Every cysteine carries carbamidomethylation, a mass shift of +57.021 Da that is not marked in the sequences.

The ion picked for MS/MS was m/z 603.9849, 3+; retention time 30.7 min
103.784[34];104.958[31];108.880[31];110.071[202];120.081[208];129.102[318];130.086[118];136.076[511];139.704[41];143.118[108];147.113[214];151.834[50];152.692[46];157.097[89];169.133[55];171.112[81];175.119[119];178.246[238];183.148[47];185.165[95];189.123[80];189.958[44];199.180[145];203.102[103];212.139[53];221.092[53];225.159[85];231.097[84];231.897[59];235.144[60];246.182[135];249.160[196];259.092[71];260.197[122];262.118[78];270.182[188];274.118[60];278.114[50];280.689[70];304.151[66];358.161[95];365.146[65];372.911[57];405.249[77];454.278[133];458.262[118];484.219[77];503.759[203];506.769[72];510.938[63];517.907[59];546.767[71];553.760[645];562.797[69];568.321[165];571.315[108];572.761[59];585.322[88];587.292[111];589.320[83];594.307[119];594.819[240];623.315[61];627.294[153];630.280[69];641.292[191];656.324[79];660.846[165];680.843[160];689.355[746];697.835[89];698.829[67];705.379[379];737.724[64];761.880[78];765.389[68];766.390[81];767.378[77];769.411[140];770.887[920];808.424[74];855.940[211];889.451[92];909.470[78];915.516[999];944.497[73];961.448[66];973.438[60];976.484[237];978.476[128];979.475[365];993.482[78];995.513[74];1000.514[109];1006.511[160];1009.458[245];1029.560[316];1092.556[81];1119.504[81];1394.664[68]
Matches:
  VGIYGGSFNPIHNGHIK	very high
Mods: none | Chemical formula: C83H124N24O22 | Calculated monoisotopic mass: 1808.9322 Da | Mass error: +0.4 ppm | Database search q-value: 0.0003 | Precursor neutral mass: 1808.933 Da | Order not fixed by the main ion series: G6-F8, P10-I11, G14-H15
Peak labels:
| m/z | ion |
|---|---|
| 110.071 | imm(H) |
| 120.081 | imm(F) |
| 129.102 | a2 |
| 130.086 | y1-NH3 |
| 136.076 | imm(Y) |
| 143.118 | int. GI-CO |
| 147.113 | y1 |
| 157.097 | b2 |
| 171.112 | int. GI |
| 221.092 | int. YG |
| 260.197 | y2 |
| 262.118 | int. FN |
| 270.182 | b3 |
| 278.114 | int. YGG |
| 365.146 | int. YGGS |
| 454.278 | y4 |
| 458.262 | y8++ |
| 506.769 | y9-NH3++ |
| 568.321 | y5 |
| 656.324 | int. PIHNGH |
| 660.846 | y12++ |
| 680.843 | y13-NH3++ |
| 689.355 | y13++ |
| 705.379 | y6 |
| 761.880 | y14-H2O++ |
| 770.887 | y14++ |
| 855.940 | y16++ |
| 915.516 | y8 |
| 1029.560 | y9 |

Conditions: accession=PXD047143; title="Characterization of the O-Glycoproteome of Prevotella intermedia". Sample species: Prevotella intermedia ATCC 25611 = DSM 20706. The protease used was trypsin. Recorded with HCD fragmentation (instrument: Orbitrap Fusion Lumos).